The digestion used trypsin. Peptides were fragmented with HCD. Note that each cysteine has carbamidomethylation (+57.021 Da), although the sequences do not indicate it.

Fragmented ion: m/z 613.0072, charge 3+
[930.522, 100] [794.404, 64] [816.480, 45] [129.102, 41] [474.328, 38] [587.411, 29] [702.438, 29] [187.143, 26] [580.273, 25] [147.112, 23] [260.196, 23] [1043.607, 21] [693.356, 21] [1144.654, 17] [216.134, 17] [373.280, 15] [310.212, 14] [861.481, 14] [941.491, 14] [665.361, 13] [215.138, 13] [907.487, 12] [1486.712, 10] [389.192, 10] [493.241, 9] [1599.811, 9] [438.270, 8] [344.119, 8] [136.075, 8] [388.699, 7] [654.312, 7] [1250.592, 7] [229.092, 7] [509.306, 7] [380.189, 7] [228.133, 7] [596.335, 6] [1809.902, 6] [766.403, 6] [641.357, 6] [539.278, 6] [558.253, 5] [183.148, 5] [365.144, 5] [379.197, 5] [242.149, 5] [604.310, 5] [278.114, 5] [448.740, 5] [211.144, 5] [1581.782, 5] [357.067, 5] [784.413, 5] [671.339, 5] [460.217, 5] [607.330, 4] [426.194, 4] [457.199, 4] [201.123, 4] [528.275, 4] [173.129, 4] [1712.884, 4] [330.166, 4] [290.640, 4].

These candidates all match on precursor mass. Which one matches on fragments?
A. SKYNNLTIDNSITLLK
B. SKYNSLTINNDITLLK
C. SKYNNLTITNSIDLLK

Option B: SKYNSLTINNDITLLK.

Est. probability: 0.99
What each peak is:
y1 147.112
y2 260.196
y3 373.280
y3^2 187.143
y4 474.328
y5 587.411
y6 702.438
y7 816.480
y8 930.522
y9 1043.607
y10 1144.654
b2 216.134
b3 379.197
b4 493.241
b5 580.273
b5^2 290.640
b6 693.356
b7 794.404
b8 907.487
b11 1250.592
y1-18 129.102
b7-18^2 388.699
b7-17^2 389.192
a6 665.361
a7 766.403
parent-17^3 607.330
SL-28 internal 173.129
SL internal 201.123
LT internal 215.138
IN internal 228.133
NN internal 229.092
YN internal 278.114
DIT internal 330.166
NND internal 344.119
YNS internal 365.144
immonium Y 136.075